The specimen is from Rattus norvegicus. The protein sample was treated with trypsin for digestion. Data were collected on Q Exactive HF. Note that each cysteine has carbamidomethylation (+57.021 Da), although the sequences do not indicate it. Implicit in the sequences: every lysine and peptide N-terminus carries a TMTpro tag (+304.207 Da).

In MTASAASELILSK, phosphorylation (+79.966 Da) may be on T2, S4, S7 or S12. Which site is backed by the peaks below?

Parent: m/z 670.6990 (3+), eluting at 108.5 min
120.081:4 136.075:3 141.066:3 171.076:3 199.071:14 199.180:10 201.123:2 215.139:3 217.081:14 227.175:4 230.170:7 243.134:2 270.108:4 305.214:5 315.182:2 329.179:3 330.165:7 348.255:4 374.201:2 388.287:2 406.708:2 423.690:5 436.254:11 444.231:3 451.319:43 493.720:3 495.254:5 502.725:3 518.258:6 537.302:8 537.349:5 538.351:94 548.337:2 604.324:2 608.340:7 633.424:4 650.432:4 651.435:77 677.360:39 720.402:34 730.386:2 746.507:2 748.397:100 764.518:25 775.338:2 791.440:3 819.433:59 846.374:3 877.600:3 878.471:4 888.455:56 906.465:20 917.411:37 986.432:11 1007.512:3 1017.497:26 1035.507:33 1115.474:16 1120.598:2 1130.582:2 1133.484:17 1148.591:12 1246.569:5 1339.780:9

The evidence from b2 at 537.302 and b3 at 608.340 fits S4 and not T2. The ions b4 at 775.338, b5 at 846.374 and b6 at 917.411 fit S4 and not S7. S4, not S12, is consistent with y2 at 538.351, y3 at 651.435 and b6 at 917.411. The modification is on S4: MTAS[Phospho]AASELILSK.

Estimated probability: 0.99
Matched peaks: 748.40 (b5-H3PO4); 538.35 (y2); 651.44 (y3); 819.43 (b6-H3PO4); 451.32 (y1); 677.36 (b4-H3PO4); 917.41 (b6); 1035.51 (b8-H3PO4); 764.52 (y4); 906.47 (b7-H3PO4); 1133.48 (b8); 1115.47 (b8-H2O); 199.07 (internal SE-H2O); 217.08 (internal SE); 1148.59 (b9-H3PO4); 436.25 (b1); 986.43 (b7-H2O); 199.18 (internal LI-CO); 537.30 (b2); 608.34 (b3); 330.17 (internal SEL); 305.21 (whole tag); 1246.57 (b9); 227.18 (internal LI); 633.42 (y3-H2O); 877.60 (y5); 846.37 (b5); 215.14 (internal EL-CO); 243.13 (internal EL); 201.12 (internal LS); 746.51 (y4-H2O); 775.34 (b4)